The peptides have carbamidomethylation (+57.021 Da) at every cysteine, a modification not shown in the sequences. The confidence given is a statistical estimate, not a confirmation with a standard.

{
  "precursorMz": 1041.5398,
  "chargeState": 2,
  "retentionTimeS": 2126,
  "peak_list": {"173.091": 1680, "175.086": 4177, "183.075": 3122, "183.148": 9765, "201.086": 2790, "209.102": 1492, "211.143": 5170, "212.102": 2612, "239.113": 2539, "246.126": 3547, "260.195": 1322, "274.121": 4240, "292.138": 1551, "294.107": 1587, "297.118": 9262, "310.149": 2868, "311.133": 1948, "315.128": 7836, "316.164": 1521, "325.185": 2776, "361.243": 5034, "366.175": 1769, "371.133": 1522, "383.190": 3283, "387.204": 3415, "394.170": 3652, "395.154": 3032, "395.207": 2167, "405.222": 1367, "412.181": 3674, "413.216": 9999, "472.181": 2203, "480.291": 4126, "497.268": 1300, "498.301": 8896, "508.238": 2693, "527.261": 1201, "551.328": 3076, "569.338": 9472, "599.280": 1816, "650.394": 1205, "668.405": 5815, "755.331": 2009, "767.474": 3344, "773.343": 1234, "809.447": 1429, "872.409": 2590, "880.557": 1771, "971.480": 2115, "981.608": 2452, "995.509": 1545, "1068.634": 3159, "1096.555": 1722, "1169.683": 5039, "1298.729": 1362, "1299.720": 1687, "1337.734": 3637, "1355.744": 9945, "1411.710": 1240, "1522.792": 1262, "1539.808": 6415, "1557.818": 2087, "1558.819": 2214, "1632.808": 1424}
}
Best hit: EANPLW(+15.99)GETSTLVVAHTLK (prob. 90%)
Formula: C93H148N24O30
Monoisotopic mass: 2081.0793 Da
Precursor error: -6.9 ppm
Share of listed intensity explained: 76%
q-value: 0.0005
Species: Flavobacterium johnsoniae
Residues whose order the peaks leave open: E1-A2, L18-K19
Peak assignments: y2 +LK 260.195 | y3 +T 361.243 | y4 +H 498.301 | y5 +A 569.338 | y6 +V 668.405 | y7 +V 767.474 | y8 +L 880.557 | y9 +T 981.608 | y10 +S 1068.634 | y11 +T 1169.683 | y12 +E 1298.729 | y13 +G 1355.744 | y14 +W(+15.99) 1557.818 | b2 +EA 201.086 | b3 +N 315.128 | b4 +P 412.181 | y4-18 480.291 | y5-18 551.328 | y6-18 650.394 | y13-18 1337.734 | y14-18 1539.808 | b2-18 183.075 | b3-18 297.118 | b4-18 394.170 | b4-17 395.154 | b5-17 508.238 | a2 173.091 | PL-28 internal 183.148 | AH internal 209.102 | PL internal 211.143 | NP internal 212.102 | HT internal 239.113 | AHT-18 internal 292.138 | AHT internal 310.149 | LW(+15.99) internal 316.164 | NPL internal 325.185 | PLW(+15.99) internal 413.216 | NPLW(+15.99) internal 527.261 | PLW(+15.99)GE internal 599.280 | y14+i 1558.819

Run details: Source species: Flavobacterium johnsoniae UW101. Sample conditions: strain: UW101; material: soluble fraction; extract: SDS-PAGE gel bands, trypsin digest. Peptides were generated by digestion with trypsin. Instrument | Orbitrap Fusion Lumos.